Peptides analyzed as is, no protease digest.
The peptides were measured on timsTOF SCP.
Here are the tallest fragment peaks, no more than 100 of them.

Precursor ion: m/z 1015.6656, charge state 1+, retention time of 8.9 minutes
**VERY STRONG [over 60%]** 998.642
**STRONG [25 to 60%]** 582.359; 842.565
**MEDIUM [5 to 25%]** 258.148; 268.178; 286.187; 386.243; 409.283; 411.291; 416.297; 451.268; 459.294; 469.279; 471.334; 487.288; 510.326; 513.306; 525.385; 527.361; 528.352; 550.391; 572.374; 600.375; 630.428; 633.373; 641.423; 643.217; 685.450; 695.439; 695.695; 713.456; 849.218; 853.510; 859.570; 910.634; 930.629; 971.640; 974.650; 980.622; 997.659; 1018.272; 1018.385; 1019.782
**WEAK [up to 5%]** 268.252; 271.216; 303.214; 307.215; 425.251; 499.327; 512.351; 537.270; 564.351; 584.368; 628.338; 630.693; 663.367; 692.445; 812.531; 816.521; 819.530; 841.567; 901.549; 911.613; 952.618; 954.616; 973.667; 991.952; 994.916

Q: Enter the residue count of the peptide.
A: The peptide is 9 residues long.

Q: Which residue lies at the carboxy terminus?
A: Arginine, symbol R.

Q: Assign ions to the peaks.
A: 998.642 (parent-NH3), 582.359 (b(6)-H2O), 713.456 (b(7)), 487.288 (b(5)), 386.243 (b(4)), 416.297 (y(3)), 459.294 (a(5)), 469.279 (b(5)-H2O), 600.375 (b(6)), 910.634 (y(8)-H2O), 572.374 (a(6)), 258.148 (b(3)), 695.439 (b(7)-H2O), 630.428 (y(5)), 997.659 (parent-H2O), 303.214 (y(2)), 812.531 (y(7)-NH3), 841.567 (b(8)), 512.351 (y(4)-NH3), 911.613 (y(8)-NH3)

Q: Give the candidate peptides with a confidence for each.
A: SVAKTILKR (confident)

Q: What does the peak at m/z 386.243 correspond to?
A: What appears at m/z 386.243 is b(4), namely the first 4 residues (SVAK), charge 1+.